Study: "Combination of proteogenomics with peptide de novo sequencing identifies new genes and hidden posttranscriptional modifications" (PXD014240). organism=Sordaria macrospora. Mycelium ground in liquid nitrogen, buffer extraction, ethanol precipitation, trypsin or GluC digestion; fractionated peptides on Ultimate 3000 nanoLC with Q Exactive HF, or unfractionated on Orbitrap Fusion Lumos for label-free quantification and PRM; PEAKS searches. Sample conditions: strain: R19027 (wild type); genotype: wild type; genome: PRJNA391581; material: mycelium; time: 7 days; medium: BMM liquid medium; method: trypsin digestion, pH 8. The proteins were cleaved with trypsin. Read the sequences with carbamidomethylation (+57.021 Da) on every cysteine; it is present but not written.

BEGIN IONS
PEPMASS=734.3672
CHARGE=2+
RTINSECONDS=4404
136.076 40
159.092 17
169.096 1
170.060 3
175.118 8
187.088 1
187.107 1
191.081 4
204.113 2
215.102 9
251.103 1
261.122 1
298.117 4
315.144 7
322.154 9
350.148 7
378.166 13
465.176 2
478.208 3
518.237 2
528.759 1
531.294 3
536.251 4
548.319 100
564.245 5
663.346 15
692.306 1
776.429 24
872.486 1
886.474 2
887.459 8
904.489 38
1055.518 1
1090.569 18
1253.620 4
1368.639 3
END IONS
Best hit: VDYWQLDPYIR (99%)
Mods: none | Formula: C70H98N16O19 | Bond coverage: 7 of 10 | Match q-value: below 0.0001 | Protein's organism: Sordaria macrospora | Order not shown by the fragments: V1-D2, P8-I10
Ion assignments: 136.076 Imm-Y; 159.092 Imm-W; 175.118 y1; 187.107 a2; 215.102 b2; 261.122 internal PY; 315.144 internal WQ; 322.154 internal YW-CO; 350.148 internal YW; 378.166 b3; 465.176 internal DYW; 478.208 internal YWQ; 531.294 y4-NH3; 536.251 a4; 548.319 y4; 564.245 b4; 663.346 y5; 692.306 b5; 776.429 y6; 886.474 y7-H2O; 887.459 y7-NH3; 904.489 y7; 1090.569 y8; 1253.620 y9